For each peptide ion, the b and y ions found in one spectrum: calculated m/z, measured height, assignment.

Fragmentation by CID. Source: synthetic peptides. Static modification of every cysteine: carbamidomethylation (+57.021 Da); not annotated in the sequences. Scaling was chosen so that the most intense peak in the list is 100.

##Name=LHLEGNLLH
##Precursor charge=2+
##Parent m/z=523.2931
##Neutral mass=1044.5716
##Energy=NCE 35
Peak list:
- 156.077=11 "y1"
- 251.150=62 "b2"
- 269.161=4 "y2"
- 364.234=26 "b3"
- 382.245=2 "y3"
- 466.751=45 "y8(2+)"
- 493.277=11 "b4"
- 496.288=3 "y4"
- 553.309=14 "y5"
- 664.341=7 "b6"
- 682.352=34 "y6"
- 777.425=10 "b7"
- 795.436=100 "y7"
- 890.509=32 "b8"
//

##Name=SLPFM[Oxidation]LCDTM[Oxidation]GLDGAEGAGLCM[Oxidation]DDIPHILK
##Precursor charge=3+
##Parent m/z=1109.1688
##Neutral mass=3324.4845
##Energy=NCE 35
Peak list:
- 607.393=70 "y5"
- 714.355=30 "y12(2+)"
- 720.477=30 "y6"
- 778.384=30 "y14(2+)"
- 835.504=10 "y7"
- 878.424=10 "y16(2+)"
- 906.935=50 "y17(2+)"
- 950.531=20 "y8"
- 964.448=30 "y18(2+)"
- 980.422=20 "b8"
- 1020.990=100 "y19(2+)"
- 1049.501=20 "y20(2+)"
- 1081.469=30 "b9"
- 1097.566=30 "y9"
- 1173.542=30 "y22(2+)"
- 1228.505=10 "b10"
- 1231.056=30 "y23(2+)"
- 1257.597=30 "y10"
- 1311.071=60 "y24(2+)"
- 1367.613=50 "y25(2+)"
- 1370.681=10 "y11"
- 1398.610=10 "b12"
- 1427.702=20 "y12"
- 1441.131=20 "y26(2+)"
- 1513.637=10 "b13"
- 1514.665=30 "y27(2+)"
- 1533.655=10 "b28(2+)"
- 1555.761=10 "y14"
- 1563.192=50 "y28(2+)"
- 1570.659=10 "b14"
//

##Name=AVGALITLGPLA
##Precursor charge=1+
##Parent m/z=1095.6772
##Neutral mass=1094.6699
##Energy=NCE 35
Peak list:
- 357.213=2 "y4"
- 412.255=3 "b5"
- 470.297=3 "y5"
- 525.340=7 "b6"
- 571.345=20 "y6"
- 626.387=20 "b7"
- 684.429=6 "y7"
- 739.471=49 "b8"
- 796.493=41 "b9"
- 797.513=3 "y8"
- 868.550=3 "y9"
- 893.545=15 "b10"
- 925.572=7 "y10"
- 1006.630=100 "b11"
- 1024.640=9 "y11"
//

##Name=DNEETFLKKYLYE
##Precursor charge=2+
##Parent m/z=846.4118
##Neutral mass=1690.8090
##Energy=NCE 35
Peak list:
- 311.124=20 "y2"
- 359.120=5 "b3"
- 424.208=2 "y3"
- 488.162=6 "b4"
- 489.232=3 "b8(2+)"
- 587.271=5 "y4"
- 589.210=7 "b5"
- 602.834=10 "y9(2+)"
- 634.812=7 "b10(2+)"
- 667.356=20 "y10(2+)"
- 691.354=22 "b11(2+)"
- 715.366=36 "y5"
- 731.877=16 "y11(2+)"
- 736.278=7 "b6"
- 772.885=39 "b12(2+)"
- 788.898=100 "y12(2+)"
- 849.362=3 "b7"
- 956.545=38 "y7"
- 977.457=2 "b8"
- 1103.614=17 "y8"
- 1105.552=17 "b9"
- 1204.661=22 "y9"
- 1268.616=15 "b10"
- 1333.704=5 "y10"
- 1381.700=33 "b11"
//

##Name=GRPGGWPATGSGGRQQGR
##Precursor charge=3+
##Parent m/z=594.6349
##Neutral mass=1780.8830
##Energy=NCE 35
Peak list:
- 214.130=5 "b2"
- 354.682=4 "b7(2+)"
- 360.199=1 "y3"
- 390.201=2 "b8(2+)"
- 425.226=2 "b5"
- 451.731=2 "y9(2+)"
- 488.258=3 "y4"
- 502.255=2 "y10(2+)"
- 512.752=2 "b11(2+)"
- 537.774=3 "y11(2+)"
- 541.262=4 "b12(2+)"
- 586.300=16 "y12(2+)"
- 611.305=7 "b6"
- 647.824=3 "b14(2+)"
- 679.340=3 "y13(2+)"
- 701.380=1 "y6"
- 708.358=6 "b7"
- 711.853=2 "b15(2+)"
- 736.361=8 "y15(2+)"
- 775.882=10 "b16(2+)"
- 779.395=4 "b8"
- 784.887=100 "y16(2+)"
- 804.393=10 "b17(2+)"
- 937.464=1 "b10"
//